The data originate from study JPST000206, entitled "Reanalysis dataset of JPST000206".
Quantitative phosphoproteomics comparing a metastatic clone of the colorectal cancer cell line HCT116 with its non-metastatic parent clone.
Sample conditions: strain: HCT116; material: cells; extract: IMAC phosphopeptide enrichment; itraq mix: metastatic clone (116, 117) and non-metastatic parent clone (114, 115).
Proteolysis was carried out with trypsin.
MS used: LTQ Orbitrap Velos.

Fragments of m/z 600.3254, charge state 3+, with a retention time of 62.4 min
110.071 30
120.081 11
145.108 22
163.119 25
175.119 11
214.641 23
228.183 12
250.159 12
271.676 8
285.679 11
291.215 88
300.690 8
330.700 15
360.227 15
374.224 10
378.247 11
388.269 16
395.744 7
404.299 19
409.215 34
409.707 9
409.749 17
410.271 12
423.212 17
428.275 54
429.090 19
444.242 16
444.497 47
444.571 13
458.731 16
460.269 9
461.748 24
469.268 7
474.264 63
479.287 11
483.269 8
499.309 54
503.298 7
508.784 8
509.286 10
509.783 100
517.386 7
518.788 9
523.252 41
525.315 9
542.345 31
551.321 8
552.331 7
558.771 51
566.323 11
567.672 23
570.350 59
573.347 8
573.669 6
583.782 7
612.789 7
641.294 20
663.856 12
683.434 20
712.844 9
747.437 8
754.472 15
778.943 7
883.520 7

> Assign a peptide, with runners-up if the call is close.
(+144.10)-K(+144.10)S(+79.97)NFAEALAAHK(+144.10), probability 0.99

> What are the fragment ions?
* 509.783 = b(7)-H3PO4^2
* 291.215 = y(1)
* 474.264 = b(6)-H3PO4^2
* 570.350 = y(4)
* 499.309 = y(3)
* 428.275 = y(2)
* 558.771 = b(7)^2
* 523.252 = b(6)^2
* 110.071 = H immonium
* 567.672 = prec-H3PO4^3
* 214.641 = y(2)^2
* 145.108 = whole tag
* 683.434 = y(5)
* 423.212 = b(4)^2
* 458.731 = b(5)^2
* 754.472 = y(6)
* 410.271 = y(2)-H2O
* 250.159 = y(3)^2
* 285.679 = y(4)^2
* 120.081 = F immonium
* 566.323 = b(8)-H3PO4^2
* 374.224 = b(4)-H3PO4^2
* 300.690 = b(3)-H3PO4^2
* 747.437 = b(4)-H3PO4
* 883.520 = y(7)
* 469.268 = y(8)-NH3^2
* 552.331 = y(4)-H2O